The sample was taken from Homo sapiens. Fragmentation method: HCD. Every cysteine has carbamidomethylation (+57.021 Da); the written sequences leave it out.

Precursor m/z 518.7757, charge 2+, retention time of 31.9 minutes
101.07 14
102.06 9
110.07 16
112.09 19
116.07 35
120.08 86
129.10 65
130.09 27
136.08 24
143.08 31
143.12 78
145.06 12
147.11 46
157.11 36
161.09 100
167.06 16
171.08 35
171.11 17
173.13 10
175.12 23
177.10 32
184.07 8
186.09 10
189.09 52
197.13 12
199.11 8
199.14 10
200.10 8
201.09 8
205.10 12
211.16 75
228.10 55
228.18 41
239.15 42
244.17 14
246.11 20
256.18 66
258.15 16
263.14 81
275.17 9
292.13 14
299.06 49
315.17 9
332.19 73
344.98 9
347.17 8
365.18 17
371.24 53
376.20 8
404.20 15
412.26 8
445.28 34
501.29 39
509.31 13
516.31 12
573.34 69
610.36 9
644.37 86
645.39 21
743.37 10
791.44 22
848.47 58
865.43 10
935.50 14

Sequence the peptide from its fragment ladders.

The 2+ precursor at m/z 518.7757 corresponds to a neutral mass of 1035.537 Da.

y series, read from the C-terminus, starting from water plus a proton (19.018):
y1 147.11: +128.09 = K
y2 275.17: +128.06 = Q
y3 332.19: +57.02 = G
y4 445.28: +113.09 = L/I
y5 516.31: +71.03 = A
y6 573.34: +57.03 = G
y7 644.37: +71.03 = A
y8 791.44: +147.07 = F
y9 848.47: +57.03 = G
y10 935.50: +87.03 = S
The last y ion falls 101.04 short of MH+, which corresponds to T

b ladder, starting at 1.007 for a proton, read from the N-terminus:
b2 189.09: +188.08 = a gap, perhaps S + T
b3 246.11: +57.02 = G

So the match is TSGFAGAIGQK, and its mass works out to 1035.535 Da. The mass differences alone cannot distinguish L from I.

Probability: 99%
Annotation:
147.11,y1
275.17,y2
332.19,y3
445.28,y4
516.31,y5
573.34,y6
644.37,y7
791.44,y8
848.47,y9
935.50,y10
189.09,b2
246.11,b3
129.10,y1-18
130.09,y1-17
258.15,y2-17
315.17,y3-17
171.08,b2-18
228.10,b3-18
161.09,a2
143.12,internal IG-28
145.06,internal SG
171.11,internal IG
177.10,internal GF-28
186.09,internal GQ
200.10,internal AGA
205.10,internal GF
292.13,internal SGF
347.17,internal FAGA
101.07,immonium Q
120.08,immonium F